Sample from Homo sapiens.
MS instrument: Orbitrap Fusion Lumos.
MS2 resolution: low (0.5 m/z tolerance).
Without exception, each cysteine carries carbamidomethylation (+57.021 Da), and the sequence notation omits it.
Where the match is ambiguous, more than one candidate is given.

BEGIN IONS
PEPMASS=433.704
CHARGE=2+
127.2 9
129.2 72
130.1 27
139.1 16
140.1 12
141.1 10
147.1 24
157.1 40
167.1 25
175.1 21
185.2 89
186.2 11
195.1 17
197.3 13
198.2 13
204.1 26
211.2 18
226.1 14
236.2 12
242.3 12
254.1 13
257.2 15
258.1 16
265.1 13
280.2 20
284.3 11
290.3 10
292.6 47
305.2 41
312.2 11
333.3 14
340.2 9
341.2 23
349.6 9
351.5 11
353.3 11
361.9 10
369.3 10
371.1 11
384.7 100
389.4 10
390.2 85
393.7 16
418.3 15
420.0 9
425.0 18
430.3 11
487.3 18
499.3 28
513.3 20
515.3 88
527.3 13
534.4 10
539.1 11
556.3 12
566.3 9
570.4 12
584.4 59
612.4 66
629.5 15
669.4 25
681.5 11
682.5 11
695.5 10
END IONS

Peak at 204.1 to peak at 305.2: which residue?
The match is threonine (T): gap 101.1, residue mass 101.0.

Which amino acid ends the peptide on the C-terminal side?
Lysine, written K.

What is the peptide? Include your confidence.
SPS(+79.97)PLTGK
Estimated probability: 0.99

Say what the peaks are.
384.7 (prec-H3PO4^2), 185.2 (b2), 515.3 (y5), 390.2 (y7^2), 129.2 (y1-H2O), 584.4 (y6-H3PO4), 292.6 (y6-H3PO4^2), 305.2 (y3), 157.1 (a2), 204.1 (y2), 167.1 (b2-H2O), 147.1 (y1), 425.0 (prec-H2O^2), 418.3 (y4), 254.1 (b3-H3PO4)

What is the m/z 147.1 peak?
That peak, m/z 147.1, is y1: the last residue (K), charge 1+.

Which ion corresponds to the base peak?
The peak at m/z 384.7 is the ion prec-H3PO4^2, which here means the whole peptide after loss of phosphoric acid.

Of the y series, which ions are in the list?
y1, y2, y3, y4, y5 and y7.